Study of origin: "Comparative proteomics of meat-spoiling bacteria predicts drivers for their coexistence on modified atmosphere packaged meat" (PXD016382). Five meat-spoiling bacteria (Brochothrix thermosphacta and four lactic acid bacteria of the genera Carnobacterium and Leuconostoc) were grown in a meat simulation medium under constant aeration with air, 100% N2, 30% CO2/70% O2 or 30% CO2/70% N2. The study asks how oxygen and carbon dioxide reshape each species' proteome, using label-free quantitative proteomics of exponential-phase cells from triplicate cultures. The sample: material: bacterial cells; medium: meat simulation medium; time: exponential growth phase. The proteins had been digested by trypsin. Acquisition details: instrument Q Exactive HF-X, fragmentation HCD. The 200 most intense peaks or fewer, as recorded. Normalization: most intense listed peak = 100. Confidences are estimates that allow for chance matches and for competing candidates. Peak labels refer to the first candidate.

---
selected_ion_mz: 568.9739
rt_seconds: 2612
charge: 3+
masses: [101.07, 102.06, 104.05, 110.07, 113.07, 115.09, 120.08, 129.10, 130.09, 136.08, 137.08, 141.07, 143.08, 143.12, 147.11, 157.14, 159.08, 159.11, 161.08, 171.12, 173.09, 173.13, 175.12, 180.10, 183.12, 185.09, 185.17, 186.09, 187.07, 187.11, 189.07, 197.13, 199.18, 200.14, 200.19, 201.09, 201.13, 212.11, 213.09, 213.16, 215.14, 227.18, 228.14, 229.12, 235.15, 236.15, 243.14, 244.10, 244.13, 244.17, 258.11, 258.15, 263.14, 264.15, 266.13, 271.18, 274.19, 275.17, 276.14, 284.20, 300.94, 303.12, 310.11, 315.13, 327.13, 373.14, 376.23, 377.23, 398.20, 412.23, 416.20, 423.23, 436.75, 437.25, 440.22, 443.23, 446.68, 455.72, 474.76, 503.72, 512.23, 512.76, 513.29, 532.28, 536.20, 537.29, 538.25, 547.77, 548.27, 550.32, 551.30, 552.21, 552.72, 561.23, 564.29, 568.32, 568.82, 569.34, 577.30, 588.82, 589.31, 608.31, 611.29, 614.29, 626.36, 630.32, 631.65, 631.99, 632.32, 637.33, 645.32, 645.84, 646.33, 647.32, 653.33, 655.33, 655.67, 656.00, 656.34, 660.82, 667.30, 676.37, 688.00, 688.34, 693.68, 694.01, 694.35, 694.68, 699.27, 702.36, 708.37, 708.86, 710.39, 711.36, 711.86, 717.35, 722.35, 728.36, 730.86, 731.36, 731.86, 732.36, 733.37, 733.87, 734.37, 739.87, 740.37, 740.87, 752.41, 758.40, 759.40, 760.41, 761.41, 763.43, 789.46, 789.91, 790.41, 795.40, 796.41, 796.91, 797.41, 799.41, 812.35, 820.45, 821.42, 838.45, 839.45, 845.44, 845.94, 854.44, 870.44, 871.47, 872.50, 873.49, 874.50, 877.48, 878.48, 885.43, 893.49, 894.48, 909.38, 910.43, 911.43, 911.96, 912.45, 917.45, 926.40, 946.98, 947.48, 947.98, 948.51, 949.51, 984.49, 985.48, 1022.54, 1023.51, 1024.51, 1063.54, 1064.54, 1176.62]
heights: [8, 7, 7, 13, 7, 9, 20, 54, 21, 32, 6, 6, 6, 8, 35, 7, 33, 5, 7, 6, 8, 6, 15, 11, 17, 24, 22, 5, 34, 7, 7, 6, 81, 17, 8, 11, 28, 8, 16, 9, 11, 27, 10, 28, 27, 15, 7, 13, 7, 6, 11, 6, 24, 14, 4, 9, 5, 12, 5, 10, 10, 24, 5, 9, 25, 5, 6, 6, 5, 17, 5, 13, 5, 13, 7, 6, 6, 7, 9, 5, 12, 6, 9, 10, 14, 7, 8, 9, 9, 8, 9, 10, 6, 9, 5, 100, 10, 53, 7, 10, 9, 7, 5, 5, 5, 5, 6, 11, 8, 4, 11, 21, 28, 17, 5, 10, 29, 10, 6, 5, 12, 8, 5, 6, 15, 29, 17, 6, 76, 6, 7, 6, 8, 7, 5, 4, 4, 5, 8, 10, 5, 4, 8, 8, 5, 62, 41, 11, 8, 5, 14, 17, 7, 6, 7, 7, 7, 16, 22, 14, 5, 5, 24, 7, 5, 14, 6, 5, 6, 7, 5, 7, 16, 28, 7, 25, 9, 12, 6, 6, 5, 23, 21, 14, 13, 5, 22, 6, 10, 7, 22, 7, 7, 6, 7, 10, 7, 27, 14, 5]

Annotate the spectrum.
- imm(M), 104.05
- imm(H), 110.07
- y1-H2O+, 129.10
- y1-NH3+, 130.09
- y1+, 147.11
- int AGG, 186.09
- a2+, 199.18
- y2-H2O+, 200.14
- a2+ 13C, 200.19
- y2-NH3+, 201.13
- b2+, 227.18
- int DAG, 244.10
- y3-NH3+, 258.15
- int HGA, 266.13
- y3+, 275.17
- b3+, 284.20
- int GMN, 303.12
- y4+, 412.23
- int LGMN, 416.20
- y10++, 474.76
- y5+, 513.29
- y11++, 532.28
- y12++, 588.82
- y6+, 626.36
- y13-NH3++, 637.33
- y13++, 645.84
- y14++, 711.36
- y14++ 13C, 711.86
- y15-H2O++, 730.86
- y15-NH3++, 731.36
- y15-NH3++ 13C, 731.86
- y15-NH3++ 13C2, 732.36
- y15++, 739.87
- y15++ 13C, 740.37
- y15++ 13C2, 740.87
- y7+, 763.43
- y16++, 796.41
- y16++ 13C, 796.91
- y16++ 13C2, 797.41
- y8+, 820.45
- y9+, 877.48
- y9+ 13C, 878.48
- y10+, 948.51
- y10+ 13C, 949.51
- y11+, 1063.54
- y11+ 13C, 1064.54
- y12+, 1176.62

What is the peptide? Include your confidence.
ILGMNLDAGGHLTHGAK
Confidence: 0.99
Close rivals: -

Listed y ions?
y1, y3, y4, y5, y6, y7, y8, y9, y10, y11, y12, y13, y14, y15 and y16.

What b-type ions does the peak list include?
b2 and b3.

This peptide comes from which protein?
Serine hydroxymethyltransferase (glyA, A0AB35G0V5, Leuconostoc gelidum), residues 111 to 127 (shared; other genes: 1).

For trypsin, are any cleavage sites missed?
No, none.